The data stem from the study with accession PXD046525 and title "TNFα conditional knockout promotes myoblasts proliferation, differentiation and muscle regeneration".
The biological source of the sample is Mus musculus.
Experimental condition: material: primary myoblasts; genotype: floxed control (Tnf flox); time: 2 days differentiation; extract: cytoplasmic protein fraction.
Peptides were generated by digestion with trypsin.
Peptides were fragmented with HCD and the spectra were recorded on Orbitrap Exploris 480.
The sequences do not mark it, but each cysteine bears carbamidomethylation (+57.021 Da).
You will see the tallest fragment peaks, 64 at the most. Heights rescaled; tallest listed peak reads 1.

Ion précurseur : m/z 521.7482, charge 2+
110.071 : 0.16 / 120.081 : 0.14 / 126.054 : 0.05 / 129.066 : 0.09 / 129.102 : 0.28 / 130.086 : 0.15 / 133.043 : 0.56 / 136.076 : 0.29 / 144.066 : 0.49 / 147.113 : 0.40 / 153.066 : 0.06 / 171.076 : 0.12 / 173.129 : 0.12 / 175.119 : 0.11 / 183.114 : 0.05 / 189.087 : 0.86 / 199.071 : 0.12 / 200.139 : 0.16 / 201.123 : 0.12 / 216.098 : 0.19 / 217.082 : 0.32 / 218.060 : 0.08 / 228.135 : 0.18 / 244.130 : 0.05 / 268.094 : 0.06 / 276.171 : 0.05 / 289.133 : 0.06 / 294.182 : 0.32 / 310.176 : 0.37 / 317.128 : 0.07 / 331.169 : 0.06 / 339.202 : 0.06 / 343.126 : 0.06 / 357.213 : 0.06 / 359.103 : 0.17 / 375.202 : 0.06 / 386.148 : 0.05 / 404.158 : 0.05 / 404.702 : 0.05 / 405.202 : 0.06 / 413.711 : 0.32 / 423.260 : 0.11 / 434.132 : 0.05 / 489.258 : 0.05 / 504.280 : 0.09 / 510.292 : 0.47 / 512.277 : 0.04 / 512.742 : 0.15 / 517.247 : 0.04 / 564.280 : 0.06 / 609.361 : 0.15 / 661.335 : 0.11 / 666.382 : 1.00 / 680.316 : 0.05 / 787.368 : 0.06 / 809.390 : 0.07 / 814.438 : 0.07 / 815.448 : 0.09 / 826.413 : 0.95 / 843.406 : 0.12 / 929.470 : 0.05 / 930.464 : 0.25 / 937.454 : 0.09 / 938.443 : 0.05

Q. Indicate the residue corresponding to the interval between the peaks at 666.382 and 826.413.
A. They sit 160.031 apart, and that matches cysteine (C) with carbamidomethylation (residue mass 160.031).

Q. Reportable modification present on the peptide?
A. No, none.

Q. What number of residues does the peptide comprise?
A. 9 residues.

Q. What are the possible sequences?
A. DTCGVSLYK
Assignment confidence: 0.99
Could also be: n/a

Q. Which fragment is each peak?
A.
147.113,y1
310.176,y2
423.260,y3
510.292,y4
609.361,y5
666.382,y6
826.413,y7
413.711,y7²⁺
217.082,b2
434.132,b4
129.102,y1-H2O
130.086,y1-NH3
809.390,y7-NH3
404.702,y7-H2O²⁺
199.071,b2-H2O
359.103,b3-H2O
189.087,a2
512.742,precursor-H2O²⁺
173.129,int(SL-CO)
183.114,int(SL-H2O)
201.123,int(SL)
218.060,int(CG)
244.130,int(GVS)
317.128,int(CGV)
357.213,int(GVSL)
404.158,int(CGVS)
133.043,Imm-C(cam)
136.076,Imm-Y

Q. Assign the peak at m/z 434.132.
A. The ion b4 gives the peak at m/z 434.132; it corresponds to the first 4 residues (DTCG), charge 1+.

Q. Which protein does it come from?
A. Fibulin-2 (Fbln2, P37889), residues 498 to 506.